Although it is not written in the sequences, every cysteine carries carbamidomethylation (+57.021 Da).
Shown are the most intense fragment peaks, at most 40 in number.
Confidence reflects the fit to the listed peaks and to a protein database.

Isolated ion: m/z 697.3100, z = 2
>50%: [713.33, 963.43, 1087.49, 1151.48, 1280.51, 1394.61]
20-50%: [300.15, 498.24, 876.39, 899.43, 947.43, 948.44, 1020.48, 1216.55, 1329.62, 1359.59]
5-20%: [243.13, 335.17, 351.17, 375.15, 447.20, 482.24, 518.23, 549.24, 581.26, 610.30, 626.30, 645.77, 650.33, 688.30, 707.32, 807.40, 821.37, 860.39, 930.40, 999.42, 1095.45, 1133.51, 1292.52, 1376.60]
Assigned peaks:
243.13 → b2
300.15 → b3
351.17 → y3
498.24 → y4
518.23 → b5
626.30 → y5
688.30 → parent-18^2
713.33 → y6
876.39 → y7
899.43 → y8-64
963.43 → y8
1087.49 → y10-64
1151.48 → y10
1280.51 → y11
Leading candidate: LEGMSYSQFM[Oxidation]GK
Conf.: 0.99
Modified residues: oxidation on M10
Molecular formula: C60H92N14O20S2
Calculated mass: 1392.6054 Da
Precursor error: +0.1 ppm
Bonds covered: 9 of 11
Protein match: Large ribosomal subunit protein bL20 (rplT, A5FP04)
Taxon: Flavobacterium johnsoniae
Observed mass: 1392.605 Da
Residues whose order the peaks leave open: M10-K12

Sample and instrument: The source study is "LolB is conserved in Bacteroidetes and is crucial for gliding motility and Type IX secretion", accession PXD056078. The sample is from Flavobacterium johnsoniae. Digested with trypsin. Run on timsTOF Pro.